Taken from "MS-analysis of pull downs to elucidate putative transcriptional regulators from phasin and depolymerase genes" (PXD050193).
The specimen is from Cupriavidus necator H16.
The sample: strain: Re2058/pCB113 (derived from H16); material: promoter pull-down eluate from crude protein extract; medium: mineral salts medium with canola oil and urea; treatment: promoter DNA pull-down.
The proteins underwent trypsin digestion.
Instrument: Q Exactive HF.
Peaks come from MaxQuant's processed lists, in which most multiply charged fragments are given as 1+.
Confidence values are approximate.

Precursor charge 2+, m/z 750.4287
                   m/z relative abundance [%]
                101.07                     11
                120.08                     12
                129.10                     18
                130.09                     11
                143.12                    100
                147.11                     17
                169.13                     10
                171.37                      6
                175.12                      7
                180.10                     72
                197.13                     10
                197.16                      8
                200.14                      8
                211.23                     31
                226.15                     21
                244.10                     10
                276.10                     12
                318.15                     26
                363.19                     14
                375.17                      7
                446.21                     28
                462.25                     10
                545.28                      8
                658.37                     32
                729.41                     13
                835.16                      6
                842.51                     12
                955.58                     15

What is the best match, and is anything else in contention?
[+57.0215]-LM[+15.9949]QVLLAPVVSEK
Match confidence: 0.85

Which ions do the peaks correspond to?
{"147.11": "y1", "363.19": "y3", "462.25": "y4", "658.37": "y6", "729.41": "y7", "842.51": "y8", "955.58": "y9", "318.15": "b2", "446.21": "b3", "545.28": "b4", "129.10": "y1-H2O", "130.09": "y1-NH3", "143.12": "a1", "169.13": "internal PV-CO", "197.13": "internal PV", "276.10": "internal M[+15.9949]Q", "375.17": "internal M[+15.9949]QV", "101.07": "Imm-Q"}

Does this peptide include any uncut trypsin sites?
None present.

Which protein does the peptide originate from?
Large ribosomal subunit protein uL23 (rplW, Q0K621), residues 11 to 23.

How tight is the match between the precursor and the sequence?
Theoretical m/z 750.4287; mass error 0.0 ppm.

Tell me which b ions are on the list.
b2, b3 and b4.